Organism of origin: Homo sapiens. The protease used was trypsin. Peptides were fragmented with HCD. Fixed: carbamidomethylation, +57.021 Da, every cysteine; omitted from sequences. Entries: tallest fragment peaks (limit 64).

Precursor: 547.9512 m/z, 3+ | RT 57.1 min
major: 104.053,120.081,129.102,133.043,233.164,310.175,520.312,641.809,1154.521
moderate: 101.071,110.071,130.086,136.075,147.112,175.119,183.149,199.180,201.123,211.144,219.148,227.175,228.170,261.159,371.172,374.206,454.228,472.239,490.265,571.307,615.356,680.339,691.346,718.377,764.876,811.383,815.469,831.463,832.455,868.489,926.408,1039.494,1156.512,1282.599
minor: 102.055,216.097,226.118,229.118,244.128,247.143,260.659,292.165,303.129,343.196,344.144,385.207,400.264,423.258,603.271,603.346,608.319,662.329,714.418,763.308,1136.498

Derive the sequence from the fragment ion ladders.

The precursor ion (m/z 547.9512, charge 3+) has a neutral mass of 1640.832 Da.

y series, read from the C-terminus, beginning at water plus a proton (19.018):
y1 147.112: +128.094 = K
y2 310.175: +163.063 = Y
y3 423.258: +113.083 = L/I
y4 520.312: +97.054 = P
y5 680.339: +160.027 = C(+57.02)
y6 811.383: +131.044 = M
y7 926.408: +115.025 = D
y8 1039.494: +113.086 = L/I
y9 1154.521: +115.027 = D
y10 1282.599: +128.078 = K
Whole peptide (MH+) minus the last y ion: 359.24 = a gap, left open

b series, N-terminal residue first, counted from a proton (1.007):
b2 261.159: +260.152 = a mass that would fit F + L/I
b? 603.346: +342.187 = a mass that would fit R + W
b? 831.463: +228.117 = a mass that would fit D + L/I, or E + V

Joining the ladders at b 261.159 and y 1282.599: 99.09 = V

From these steps alone: (260.152 Da)VKDLDMCPLYK. I and L are not distinguished.

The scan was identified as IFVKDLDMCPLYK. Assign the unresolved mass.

260.152 Da is IF, whose residues add up to 260.152.
Total: 1640.831 Da calculated, 1640.832 Da from the precursor.

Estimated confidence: near certain
Fragment assignments:
immonium M 104.053
immonium F 120.081
y1-H2O 129.102
y1-NH3 130.086
immonium C(cam) 133.043
immonium Y 136.075
y1 147.112
PL-CO internal 183.149
DL-CO internal 201.123
PL internal 211.144
FV-CO internal 219.148
VK internal 228.170
DL internal 229.118
a2 233.164
KD internal 244.128
FV internal 247.143
y4^2 260.659
b2 261.159
y2-H2O 292.165
y2 310.175
VKD internal 343.196
DLD internal 344.144
CPL internal 371.172
PLY internal 374.206
y3 423.258
KDLD internal 472.239
FVKD internal 490.265
y4 520.312
b5 603.346
y10^2 641.809
y5 680.339
y11^2 691.346
y12^2 764.876
y6 811.383
b7 831.463
y7 926.408
y8 1039.494
y9-H2O 1136.498
y9 1154.521
y10 1282.599